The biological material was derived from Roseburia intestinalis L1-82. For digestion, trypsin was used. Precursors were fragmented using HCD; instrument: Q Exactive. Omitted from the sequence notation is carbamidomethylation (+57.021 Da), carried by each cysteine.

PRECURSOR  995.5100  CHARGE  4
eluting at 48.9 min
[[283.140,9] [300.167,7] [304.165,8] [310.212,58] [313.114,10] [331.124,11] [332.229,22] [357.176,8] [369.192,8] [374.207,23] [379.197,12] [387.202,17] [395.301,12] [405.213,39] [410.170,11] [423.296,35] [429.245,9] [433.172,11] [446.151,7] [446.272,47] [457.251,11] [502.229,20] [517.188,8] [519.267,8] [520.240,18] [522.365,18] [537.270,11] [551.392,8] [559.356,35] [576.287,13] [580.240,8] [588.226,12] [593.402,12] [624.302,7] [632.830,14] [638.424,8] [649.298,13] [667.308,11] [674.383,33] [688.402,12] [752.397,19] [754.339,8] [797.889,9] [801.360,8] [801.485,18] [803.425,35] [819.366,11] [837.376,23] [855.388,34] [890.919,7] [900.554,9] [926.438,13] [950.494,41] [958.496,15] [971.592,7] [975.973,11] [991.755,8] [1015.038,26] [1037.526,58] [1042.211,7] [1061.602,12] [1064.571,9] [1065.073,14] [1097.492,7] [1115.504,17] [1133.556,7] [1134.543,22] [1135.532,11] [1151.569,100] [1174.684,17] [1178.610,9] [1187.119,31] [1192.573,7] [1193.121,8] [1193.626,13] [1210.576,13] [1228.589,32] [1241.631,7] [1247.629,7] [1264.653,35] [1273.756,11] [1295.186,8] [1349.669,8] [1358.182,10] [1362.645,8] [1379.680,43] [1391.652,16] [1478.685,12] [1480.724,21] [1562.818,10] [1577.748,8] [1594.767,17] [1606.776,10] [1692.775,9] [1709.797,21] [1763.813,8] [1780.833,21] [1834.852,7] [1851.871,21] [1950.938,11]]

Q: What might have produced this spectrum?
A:
1) EKFDFSTPYIYSKPVLIVAADNTDINSFEDINGKK [confident]

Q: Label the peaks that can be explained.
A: 332.23 -> y3 | 446.27 -> y4 | 559.36 -> y5 | 674.38 -> y6 | 803.43 -> y7 | 950.49 -> y8 | 1037.53 -> y9 | 519.27 -> y9^2 | 1151.57 -> y10 | 576.29 -> y10^2 | 1264.65 -> y11 | 632.83 -> y11^2 | 1379.68 -> y12 | 1480.72 -> y13 | 1594.77 -> y14 | 797.89 -> y14^2 | 1709.80 -> y15 | 1780.83 -> y16 | 890.92 -> y16^2 | 1851.87 -> y17 | 926.44 -> y17^2 | 1950.94 -> y18 | 975.97 -> y18^2 | 1187.12 -> y22^2 | 1562.82 -> y28^2 | 1042.21 -> y28^3 | 405.21 -> b3 | 520.24 -> b4 | 667.31 -> b5 | 754.34 -> b6 | 855.39 -> b7 | 1115.50 -> b9 | 1228.59 -> b10 | 1391.65 -> b11 | 1478.69 -> b12 | 1606.78 -> b13 | 958.50 -> b16^2 | 1015.04 -> b17^2 | 1064.57 -> b18^2 | 1193.12 -> b21^2 | 1358.18 -> b24^2 | 429.25 -> y4-NH3 | 1133.56 -> y10-H2O | 1134.54 -> y10-NH3 | 1247.63 -> y11-NH3 | 1362.65 -> y12-NH3 | 1577.75 -> y14-NH3 | 1692.78 -> y15-NH3 | 1763.81 -> y16-NH3 | 1834.85 -> y17-NH3 | 1178.61 -> y22-NH3^2 | 387.20 -> b3-H2O | 502.23 -> b4-H2O | 649.30 -> b5-H2O | 837.38 -> b7-H2O | 1097.49 -> b9-H2O | 1210.58 -> b10-H2O | 1241.63 -> b22-NH3^2 | 1349.67 -> b24-NH3^2 | 300.17 -> int. NGK | 310.21 -> int. PVL | 313.11 -> int. DNT-H2O | 331.12 -> int. DNT | 357.18 -> int. VAAD | 374.21 -> int. PYI | 379.20 -> int. YSK | 410.17 -> int. FDF | 423.30 -> int. PVLI | 446.15 -> int. DNTD | 522.37 -> int. PVLIV | 537.27 -> int. PYIY | 593.40 -> int. PVLIVA | 624.30 -> int. PYIYS | 752.40 -> int. PYIYSK | 1065.07 -> b18^2 M+1 | 1193.63 -> b21^2 M+1